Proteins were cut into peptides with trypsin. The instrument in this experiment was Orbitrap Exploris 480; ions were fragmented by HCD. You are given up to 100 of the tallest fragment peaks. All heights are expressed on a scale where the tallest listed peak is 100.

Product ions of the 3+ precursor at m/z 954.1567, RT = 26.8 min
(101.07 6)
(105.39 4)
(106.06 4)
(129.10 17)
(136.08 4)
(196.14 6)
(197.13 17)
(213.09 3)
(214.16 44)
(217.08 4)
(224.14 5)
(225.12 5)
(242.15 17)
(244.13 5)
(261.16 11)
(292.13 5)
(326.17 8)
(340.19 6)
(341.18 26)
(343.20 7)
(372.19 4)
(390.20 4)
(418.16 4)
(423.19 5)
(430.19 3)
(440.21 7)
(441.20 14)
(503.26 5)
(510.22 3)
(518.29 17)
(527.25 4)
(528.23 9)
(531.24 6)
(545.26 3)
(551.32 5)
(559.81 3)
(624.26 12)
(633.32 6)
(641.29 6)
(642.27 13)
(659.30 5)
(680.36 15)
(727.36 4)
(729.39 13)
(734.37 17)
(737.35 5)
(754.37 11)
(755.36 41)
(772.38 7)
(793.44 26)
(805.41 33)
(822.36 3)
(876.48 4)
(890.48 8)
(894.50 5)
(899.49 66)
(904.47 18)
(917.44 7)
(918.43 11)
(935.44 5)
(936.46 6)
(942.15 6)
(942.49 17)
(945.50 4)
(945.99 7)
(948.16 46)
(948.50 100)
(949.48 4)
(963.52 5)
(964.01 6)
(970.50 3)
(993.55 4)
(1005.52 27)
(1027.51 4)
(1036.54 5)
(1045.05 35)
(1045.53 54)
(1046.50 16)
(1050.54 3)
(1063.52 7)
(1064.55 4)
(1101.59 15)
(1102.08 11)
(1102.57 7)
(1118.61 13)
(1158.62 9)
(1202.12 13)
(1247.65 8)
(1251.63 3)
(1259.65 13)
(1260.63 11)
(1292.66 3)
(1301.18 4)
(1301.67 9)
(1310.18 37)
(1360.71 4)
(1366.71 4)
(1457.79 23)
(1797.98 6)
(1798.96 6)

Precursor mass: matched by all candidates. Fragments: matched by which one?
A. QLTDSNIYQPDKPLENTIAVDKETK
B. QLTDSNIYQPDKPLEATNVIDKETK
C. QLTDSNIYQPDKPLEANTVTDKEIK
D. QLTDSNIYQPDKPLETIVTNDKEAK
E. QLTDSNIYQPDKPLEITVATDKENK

It's E: QLTDSNIYQPDKPLEITVATDKENK.

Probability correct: 99%
Interpreted peaks:
101.07,a1
129.10,y1-18
136.08,imm. Y
213.09,internal PD
214.16,a2
217.08,internal TD
224.14,b2-18
225.12,b2-17
242.15,b2
244.13,y2-17
261.16,y2
292.13,internal YQ
326.17,b3-17
340.19,internal PLE
341.18,internal PDK
343.20,b3
372.19,y3-18
390.20,y3
418.16,internal TDSN
430.19,internal DSNI
440.21,b4-18
441.20,b4-17
503.26,y9(2+)
518.29,y4
527.25,b5-18
528.23,b5-17
545.26,b5
551.32,internal PDKPL
559.81,y10(2+)
633.32,y5
641.29,b6-18
642.27,b6-17
659.30,b6
680.36,internal PDKPLE
729.39,y13(2+)
734.37,y6
754.37,b7-18
755.36,b7-17
772.38,b7
793.44,y14(2+)
805.41,y7
890.48,y16-18(2+)
899.49,y16(2+)
904.47,y8
917.44,b8-18
918.43,b8-17
935.44,b8
948.16,prec-18(3+)
948.50,prec-17(3+)
963.52,y17(2+)
970.50,b17-17(2+)
1005.52,y9
1036.54,y18-17(2+)
1045.05,y18(2+)
1046.50,b9-17
1063.52,b9
1101.59,y19(2+)
1118.61,y10
1158.62,y20(2+)
1202.12,y21(2+)
1247.65,y11
1259.65,y22(2+)
1301.67,y23-17(2+)
1310.18,y23(2+)
1366.71,y24(2+)
1457.79,y13
1797.98,y16